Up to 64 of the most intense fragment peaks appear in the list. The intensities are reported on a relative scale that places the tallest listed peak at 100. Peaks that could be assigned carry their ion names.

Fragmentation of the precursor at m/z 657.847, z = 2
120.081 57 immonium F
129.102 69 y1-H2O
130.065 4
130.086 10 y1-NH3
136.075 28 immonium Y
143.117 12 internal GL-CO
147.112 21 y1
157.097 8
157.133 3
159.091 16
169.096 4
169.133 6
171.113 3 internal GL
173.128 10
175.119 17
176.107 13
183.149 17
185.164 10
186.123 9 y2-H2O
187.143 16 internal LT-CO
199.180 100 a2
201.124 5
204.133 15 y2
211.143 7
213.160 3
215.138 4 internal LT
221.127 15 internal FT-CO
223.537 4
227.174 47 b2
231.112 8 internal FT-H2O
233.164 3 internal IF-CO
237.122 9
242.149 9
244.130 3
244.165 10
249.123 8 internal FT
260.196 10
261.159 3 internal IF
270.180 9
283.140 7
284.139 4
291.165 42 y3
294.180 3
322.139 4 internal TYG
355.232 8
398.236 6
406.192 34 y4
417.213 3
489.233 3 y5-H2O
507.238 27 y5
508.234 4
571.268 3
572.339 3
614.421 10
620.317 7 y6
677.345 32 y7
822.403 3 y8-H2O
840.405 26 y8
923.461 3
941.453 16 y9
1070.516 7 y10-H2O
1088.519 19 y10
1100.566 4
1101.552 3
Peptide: LIFTYGLTN(+0.98)SGK (secure, 99%)
Modified residues: deamidation on N9
Molecular formula: C61H95N13O19
Cleavages seen: 10 of 11
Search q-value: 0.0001
Source protein: Kinesin-like protein KIF20B (Kif20b, Q80WE4)
Location: 147-158
Measured neutral mass: 1313.679 Da

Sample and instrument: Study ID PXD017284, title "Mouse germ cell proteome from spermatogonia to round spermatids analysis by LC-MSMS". Sample origin: Mus musculus. Conditions of this sample: material: male germ cells; fraction: fraction 5. The protease here was trypsin. Spectra were acquired by HCD fragmentation; the instrument was Q Exactive HF.